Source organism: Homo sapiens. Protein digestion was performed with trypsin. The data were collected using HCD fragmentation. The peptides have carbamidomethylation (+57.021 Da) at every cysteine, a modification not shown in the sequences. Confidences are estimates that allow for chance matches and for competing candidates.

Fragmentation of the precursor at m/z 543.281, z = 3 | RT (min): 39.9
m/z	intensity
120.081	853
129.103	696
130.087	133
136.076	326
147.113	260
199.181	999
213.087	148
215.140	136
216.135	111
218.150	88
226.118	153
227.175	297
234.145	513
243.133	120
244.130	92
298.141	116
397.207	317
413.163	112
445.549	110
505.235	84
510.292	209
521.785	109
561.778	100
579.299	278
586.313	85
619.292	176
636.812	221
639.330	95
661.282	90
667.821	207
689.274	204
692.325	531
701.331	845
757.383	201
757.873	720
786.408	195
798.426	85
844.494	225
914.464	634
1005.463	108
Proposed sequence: ILEDDKGAFQ(+0.98)LYSK
P(correct): 0.99
Also possible: nothing close
Modifications: deamidation on Q10 | Chemical formula: C74H114N16O25 | Calculated mass: 1626.8141 Da | Share of listed intensity explained: 79% | Residues whose order the peaks leave open: G7-A8
Ions assigned: 199.181: a2, 120.081: imm F, 701.331: y12^2, 757.873: y13^2, 129.103: y1-18, 914.464: y8, 692.325: y12-18^2, 234.145: y2, 136.076: imm Y, 397.207: y3, 227.175: b2, 579.299: y10^2, 147.113: y1, 636.812: y11^2, 510.292: y4, 786.408: y6, 215.140: int LE-28, 130.087: y1-17, 243.133: int LE, 216.135: y2-18, 521.785: y9^2, 639.330: y5, 244.130: int DK